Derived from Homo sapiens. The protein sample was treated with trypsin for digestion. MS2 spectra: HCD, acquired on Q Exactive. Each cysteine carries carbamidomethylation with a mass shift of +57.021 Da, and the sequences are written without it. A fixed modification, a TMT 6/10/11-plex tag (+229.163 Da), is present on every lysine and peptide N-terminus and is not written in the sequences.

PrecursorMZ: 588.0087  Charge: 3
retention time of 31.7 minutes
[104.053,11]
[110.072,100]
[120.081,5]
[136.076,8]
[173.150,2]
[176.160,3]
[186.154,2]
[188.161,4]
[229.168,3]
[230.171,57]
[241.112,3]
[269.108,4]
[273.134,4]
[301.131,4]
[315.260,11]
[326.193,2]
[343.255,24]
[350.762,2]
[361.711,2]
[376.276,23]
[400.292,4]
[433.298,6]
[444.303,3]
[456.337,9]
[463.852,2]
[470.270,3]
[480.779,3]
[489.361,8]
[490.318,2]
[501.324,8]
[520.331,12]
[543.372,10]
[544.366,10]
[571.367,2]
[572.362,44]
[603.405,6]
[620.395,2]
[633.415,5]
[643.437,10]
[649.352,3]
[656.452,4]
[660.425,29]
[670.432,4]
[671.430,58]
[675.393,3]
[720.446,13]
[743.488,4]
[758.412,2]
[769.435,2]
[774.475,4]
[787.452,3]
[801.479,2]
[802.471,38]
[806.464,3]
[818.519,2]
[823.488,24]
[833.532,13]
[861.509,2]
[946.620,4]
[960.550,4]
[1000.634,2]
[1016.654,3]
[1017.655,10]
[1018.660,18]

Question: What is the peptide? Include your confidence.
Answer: LTGAVMHYGNLK
Confidence in the match: high
Not ruled out: nothing close

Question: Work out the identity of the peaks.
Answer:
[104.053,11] Imm-M
[110.072,100] Imm-H
[120.081,5] n/a
[136.076,8] Imm-Y
[173.150,2] n/a
[176.160,3] n/a
[186.154,2] n/a
[188.161,4] n/a
[229.168,3] n/a
[230.171,57] whole tag
[241.112,3] int MH-CO
[269.108,4] int MH
[273.134,4] int HY-CO
[301.131,4] int HY
[315.260,11] a1
[326.193,2] n/a
[343.255,24] b1
[350.762,2] n/a
[361.711,2] n/a
[376.276,23] y1
[400.292,4] n/a
[433.298,6] n/a
[444.303,3] b2
[456.337,9] n/a
[463.852,2] n/a
[470.270,3] b7 2+
[480.779,3] y6 2+
[489.361,8] y2
[490.318,2] n/a
[501.324,8] b3
[520.331,12] n/a
[543.372,10] n/a
[544.366,10] a4
[571.367,2] n/a
[572.362,44] b4
[603.405,6] y3
[620.395,2] n/a
[633.415,5] n/a
[643.437,10] a5
[649.352,3] n/a
[656.452,4] n/a
[660.425,29] y4
[670.432,4] n/a
[671.430,58] b5
[675.393,3] n/a
[720.446,13] n/a
[743.488,4] n/a
[758.412,2] n/a
[769.435,2] n/a
[774.475,4] a6
[787.452,3] n/a
[801.479,2] n/a
[802.471,38] b6
[806.464,3] y5-NH3
[818.519,2] n/a
[823.488,24] y5
[833.532,13] n/a
[861.509,2] n/a
[946.620,4] n/a
[960.550,4] y6
[1000.634,2] n/a
[1016.654,3] n/a
[1017.655,10] n/a
[1018.660,18] n/a

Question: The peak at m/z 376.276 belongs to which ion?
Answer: You are looking at y1 at m/z 376.276, which corresponds to the last residue (K), charge 1+.

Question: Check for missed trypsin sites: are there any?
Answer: There are none.

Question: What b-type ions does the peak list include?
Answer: b1, b2, b3, b4, b5, b6 and b7.